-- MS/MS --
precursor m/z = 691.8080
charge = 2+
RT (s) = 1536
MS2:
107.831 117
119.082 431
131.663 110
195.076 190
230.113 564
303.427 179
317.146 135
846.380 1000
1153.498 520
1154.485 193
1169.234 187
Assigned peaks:
* 846.380 = y7
* 230.113 = b2
* 1153.498 = y10
* 317.146 = b3
Top hit: TQSGYPEQDETK
Probability correct: 90%
PTMs: none; Molecular formula: C57H87N15O25; Error: +1.2 ppm; Bond coverage: 3 of 11; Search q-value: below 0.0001; Species: Bacillus atrophaeus; Order not fixed by the main ion series: T1-Q2, G4-Y5, P6-K12

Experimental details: The sample was prepared from Bacillus atrophaeus ATCC 9372. Conditions of this sample: strain: ATCC 9372; material: spores; extract: SDS-PAGE single band, trypsin digest. enzyme=trypsin. Note that the instrument was Q Exactive HF.